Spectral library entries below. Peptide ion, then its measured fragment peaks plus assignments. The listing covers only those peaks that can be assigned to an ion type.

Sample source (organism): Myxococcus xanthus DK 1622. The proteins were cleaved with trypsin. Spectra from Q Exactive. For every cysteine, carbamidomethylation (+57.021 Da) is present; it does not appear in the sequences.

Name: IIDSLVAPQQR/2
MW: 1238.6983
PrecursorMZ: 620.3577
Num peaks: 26
86.10 100 immonium L/I
101.07 2 immonium Q
173.13 6 int. SL-CO
175.12 13 y1
199.18 62 a2
201.12 7 int. SL
203.07 2 int. DS
227.18 23 b2
229.12 3 int. ID
298.14 15 int. IDS-H2O
303.18 3 y2
316.15 13 int. IDS
342.20 11 b3
401.24 3 a4
411.22 20 b4-H2O
415.22 8 int. DSLV
429.23 17 b4
511.26 8 y4-NH3
528.29 40 y4
582.30 3 y5-NH3
599.33 59 y5
698.39 69 y6
811.48 13 y7
898.51 19 y8
1013.54 62 y9
1126.62 2 y10
Reliability: confident

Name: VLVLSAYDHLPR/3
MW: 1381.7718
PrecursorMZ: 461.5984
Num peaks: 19
110.07 36 immonium H
136.08 13 immonium Y
173.13 13 int. LS-CO
175.12 15 y1
185.17 100 a2
201.12 8 int. LS
213.16 47 b2
272.17 18 y2
385.26 6 y3
400.71 9 y6^2
436.22 9 y7^2
479.74 20 y8^2
522.31 21 y4
536.28 19 y9^2
585.81 8 y10^2
637.34 10 y5
800.40 12 y6
871.44 9 y7
958.47 31 y8
Reliability: confident

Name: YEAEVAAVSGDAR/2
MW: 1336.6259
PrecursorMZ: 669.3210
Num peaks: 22
102.06 8 immonium E
136.08 100 immonium Y
175.12 75 y1
187.11 8 int. VS
201.09 19 int. EA
226.12 6 int. VSG-H2O
244.13 10 int. VSG
246.16 79 y2
265.12 67 a2
293.11 84 b2
300.16 19 int. AEV
330.13 6 int. EAE
364.15 25 b3
493.19 8 b4
505.23 37 y5
604.30 22 y6
660.31 15 prec-H2O^2
675.34 54 y7
746.38 80 y8
845.45 36 y9
974.49 23 y10
1045.53 46 y11
Reliability: confident

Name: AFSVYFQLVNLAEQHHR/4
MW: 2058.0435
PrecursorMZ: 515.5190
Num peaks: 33
159.11 58 int. SV-CO
175.12 65 y1
187.11 11 int. SV
191.12 100 a2
200.14 38 int. NL-CO
214.12 27 int. VN
219.11 34 b2
228.13 22 int. NL
242.15 12 int. QL
276.13 39 int. FQ
283.14 25 int. YF-CO
288.13 30 b3-H2O
306.14 9 b3
311.14 11 int. YF
312.18 42 y2
327.20 18 int. LVN
387.20 32 b4-H2O
389.19 15 y6^2
439.20 12 int. YFQ
445.73 9 y7^2
449.24 25 y3
502.76 40 y8^2
550.27 12 b5-H2O
552.29 41 y9^2
577.30 32 y4
608.83 42 y10^2
664.35 30 y11-NH3^2
706.34 52 y5
746.40 9 y12^2
777.37 84 y6
890.46 26 y7
1004.50 42 y8
1103.57 24 y9
Reliability: confident